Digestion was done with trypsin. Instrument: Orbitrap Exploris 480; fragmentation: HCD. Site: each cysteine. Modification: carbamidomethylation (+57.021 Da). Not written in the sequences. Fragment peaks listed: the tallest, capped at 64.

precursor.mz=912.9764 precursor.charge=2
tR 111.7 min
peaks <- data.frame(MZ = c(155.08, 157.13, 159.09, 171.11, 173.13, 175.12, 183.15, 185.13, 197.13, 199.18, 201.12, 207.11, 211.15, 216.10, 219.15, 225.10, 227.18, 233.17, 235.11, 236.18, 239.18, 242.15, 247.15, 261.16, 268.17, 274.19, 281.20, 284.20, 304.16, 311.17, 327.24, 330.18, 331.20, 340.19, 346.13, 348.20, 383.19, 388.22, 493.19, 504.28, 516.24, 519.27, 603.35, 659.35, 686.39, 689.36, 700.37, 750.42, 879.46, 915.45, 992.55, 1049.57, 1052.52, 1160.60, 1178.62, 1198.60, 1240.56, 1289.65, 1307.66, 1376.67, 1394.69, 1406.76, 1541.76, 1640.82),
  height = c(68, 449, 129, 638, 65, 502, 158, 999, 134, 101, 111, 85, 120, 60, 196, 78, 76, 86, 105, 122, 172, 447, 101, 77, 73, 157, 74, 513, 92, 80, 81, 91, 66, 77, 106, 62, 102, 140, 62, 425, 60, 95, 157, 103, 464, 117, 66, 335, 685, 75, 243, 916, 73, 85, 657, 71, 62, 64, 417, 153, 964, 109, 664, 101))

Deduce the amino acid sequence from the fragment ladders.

The precursor appears at m/z 912.9764 with charge 2+; its neutral mass is 1823.938 Da.

The y series goes from the C-terminus, and its starting value is water plus a proton (19.018):
y1 175.12: +156.10 = R
y2 304.16: +129.04 = E
y4 504.28: +200.12 = possibly L/I + S, or T + V
y5 603.35: +99.07 = V
y6 750.42: +147.07 = F
y7 879.46: +129.04 = E
y8 992.55: +113.09 = L/I
y9 1049.57: +57.02 = G
y10 1178.62: +129.05 = E
y11 1307.66: +129.04 = E
y12 1394.69: +87.03 = S
y13 1541.76: +147.07 = F
y14 1640.82: +99.06 = V
Mass difference, last y ion to MH+: 184.13 = possibly A + L/I

b series read N-terminus first; origin at a proton (1.007):
b2 185.13: +184.12 = possibly A + L/I
b3 284.20: +99.07 = V

These singly charged ions give only part of the sequence: [gap 184.12]VFSEEGLEFV[gap 200.12]ER. Any L could be I.

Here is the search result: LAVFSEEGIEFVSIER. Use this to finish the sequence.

The gap of 184.12 is LA, calculated 184.121.
The gap of 200.12 is SI, calculated 200.116.
Whole peptide: calculated 1823.931 Da, measured 1823.938.

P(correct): 99%
What each peak is:
185.13: b2
1394.69: y12
1049.57: y9
879.46: y7
1541.76: y13
1178.62: y10
284.20: b3
175.12: y1
157.13: a2
504.28: y4
1307.66: y11
750.42: y6
992.55: y8
219.15: int(VF-CO)
603.35: y5
1376.67: y12-H2O
201.12: int(SI)
235.11: int(FS)
1640.82: y14
247.15: int(VF)
304.16: y2
1160.60: y10-H2O
207.11: int(FS-CO)
173.13: int(SI-CO)
1289.65: y11-H2O
493.19: int(FSEE)
Likely interfering peptide: VAAIQSIFISHPTGEM[Oxidation]MQAMAEMTHNDPSVEVR/4 at m/z 911.69, with b2 171.11, b3 242.15, y2 274.19, y6 686.39, y8 915.45, y9 1052.52